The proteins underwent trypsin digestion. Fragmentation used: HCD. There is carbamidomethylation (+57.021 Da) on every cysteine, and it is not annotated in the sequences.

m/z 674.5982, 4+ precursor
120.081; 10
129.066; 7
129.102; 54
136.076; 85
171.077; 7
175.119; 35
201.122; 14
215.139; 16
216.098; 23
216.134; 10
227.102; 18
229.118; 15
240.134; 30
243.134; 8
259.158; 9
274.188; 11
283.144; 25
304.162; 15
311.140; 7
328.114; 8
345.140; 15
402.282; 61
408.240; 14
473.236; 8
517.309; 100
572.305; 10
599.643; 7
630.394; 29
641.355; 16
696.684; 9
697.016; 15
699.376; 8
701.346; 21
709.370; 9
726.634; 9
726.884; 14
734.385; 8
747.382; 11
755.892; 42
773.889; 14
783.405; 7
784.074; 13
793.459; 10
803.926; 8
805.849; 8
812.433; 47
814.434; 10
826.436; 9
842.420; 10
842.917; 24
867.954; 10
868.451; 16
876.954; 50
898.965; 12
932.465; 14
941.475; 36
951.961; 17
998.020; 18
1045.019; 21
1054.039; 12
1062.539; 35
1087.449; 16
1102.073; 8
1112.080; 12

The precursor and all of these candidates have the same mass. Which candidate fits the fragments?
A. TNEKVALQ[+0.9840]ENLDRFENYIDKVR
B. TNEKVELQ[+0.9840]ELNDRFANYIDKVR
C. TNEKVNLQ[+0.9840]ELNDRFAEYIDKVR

B fits best. Looking at matched b and y ions, we get 14 for A, 22 for B and 14 for C.

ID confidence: 0.99
Assignments:
ion	m/z
y4	517.309
Y immonium	136.076
y3	402.282
y14^2	876.954
y13^2	812.433
y12^2	755.892
y15^2	941.475
y17^2	1062.539
y1	175.119
y5	630.394
b2	216.098
b6	701.346
y16^2	998.020
b16^2	951.961
internal EL-CO	215.139
y14-H2O^2 isotope	868.451
y10^2	641.355
b3	345.140
internal VE	229.118
internal VE-CO	201.122
y15-H2O^2	932.465
y18^2	1112.080
y12-NH3^2	747.382
y2	274.188
b7	814.434
b5	572.305
F immonium	120.081
y6	793.459
y14-H2O^2	867.954
y4^2	259.158
internal EL	243.134
b3-NH3	328.114
b4	473.236
y13-NH3^2	803.926